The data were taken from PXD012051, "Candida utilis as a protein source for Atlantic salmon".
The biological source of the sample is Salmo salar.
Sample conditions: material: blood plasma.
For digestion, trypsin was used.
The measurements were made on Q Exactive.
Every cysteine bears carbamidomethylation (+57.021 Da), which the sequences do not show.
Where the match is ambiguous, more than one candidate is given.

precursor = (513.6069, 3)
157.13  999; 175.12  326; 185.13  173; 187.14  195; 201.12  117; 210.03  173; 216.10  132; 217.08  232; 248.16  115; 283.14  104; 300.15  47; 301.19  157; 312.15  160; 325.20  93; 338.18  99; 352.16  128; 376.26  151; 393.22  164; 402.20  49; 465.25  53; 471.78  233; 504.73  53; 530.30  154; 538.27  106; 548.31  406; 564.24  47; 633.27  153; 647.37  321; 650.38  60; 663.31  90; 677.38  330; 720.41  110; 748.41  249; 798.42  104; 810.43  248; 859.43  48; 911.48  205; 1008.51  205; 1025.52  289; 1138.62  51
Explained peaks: {"a(2)+": 157.13, "b(2)+": 185.13, "int NT": 216.10, "int DT": 217.08, "y(2)+": 248.16, "b(3)+": 300.15, "y(3)+": 376.26, "int GDKT": 402.20, "y(5)+": 548.31, "y(6)+": 647.37, "y(7)+": 810.43, "y(8)+": 911.48, "y(9)-NH3+": 1008.51, "y(9)+": 1025.52, "y(10)+": 1138.62}
Proposed sequence: AIDTINTYVGDKTK, 99%
Mods: none | Calculated mass: 1537.7988 Da | Mass error: +0.1 ppm | Backbone bonds with an ion: 10 of 13 | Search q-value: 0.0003 | Protein match: Thyroxine-binding globulin (LOC106585699, A0A1S3PJY5) | Residues: 257-270 | Species: Salmo salar | Precursor neutral mass: 1537.799 Da